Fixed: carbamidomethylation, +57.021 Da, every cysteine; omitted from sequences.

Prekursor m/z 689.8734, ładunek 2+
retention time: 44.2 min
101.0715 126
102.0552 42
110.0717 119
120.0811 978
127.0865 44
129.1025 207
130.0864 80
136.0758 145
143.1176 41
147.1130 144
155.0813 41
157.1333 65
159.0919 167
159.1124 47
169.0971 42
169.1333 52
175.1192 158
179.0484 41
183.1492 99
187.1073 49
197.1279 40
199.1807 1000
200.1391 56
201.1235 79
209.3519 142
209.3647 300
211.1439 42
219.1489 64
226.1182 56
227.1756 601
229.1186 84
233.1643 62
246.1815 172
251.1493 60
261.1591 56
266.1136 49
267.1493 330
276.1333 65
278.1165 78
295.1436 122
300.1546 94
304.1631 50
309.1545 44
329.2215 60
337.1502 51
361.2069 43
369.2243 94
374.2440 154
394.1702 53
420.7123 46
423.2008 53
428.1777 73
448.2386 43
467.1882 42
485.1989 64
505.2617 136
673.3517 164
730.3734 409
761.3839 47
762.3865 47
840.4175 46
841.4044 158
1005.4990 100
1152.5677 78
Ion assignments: 147.1130: y1 +K, 246.1815: y2 +V, 361.2069: y3 +D, 448.2386: y4 +S, 505.2617: y5 +G, 673.3517: y7 +PA, 730.3734: y8 +G, 1005.4990: y10 +FQ, 1152.5677: y11 +F, 227.1756: b2 +LI, 374.2440: b3 +F, 129.1025: y1-18, 130.0864: y1-17, 840.4175: y9-18, 841.4044: y9-17, 420.7123: y9-18^2+, 199.1807: a2, 127.0865: int GP-28, 155.0813: int GP, 169.0971: int PA, 226.1182: int GPA, 233.1643: int IF-28, 261.1591: int IF, 267.1493: int FF-28, 276.1333: int FQ, 295.1436: int FF, 423.2008: int FFQ, 428.1777: int PAGSD, 101.0715: Q immonium, 120.0811: F immonium
Putative IDs:
#1 LIFFQGPAGSDVK - almost certain
Modified residues: none
Elemental formula: C65H99N15O18
Theoretical neutral mass: 1377.7293 Da
Explained intensity: 68%

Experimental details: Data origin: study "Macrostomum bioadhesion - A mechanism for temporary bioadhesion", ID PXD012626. Sample from Macrostomum lignano. Protein cleavage by trypsin. Run on Q Exactive, fragmented with HCD.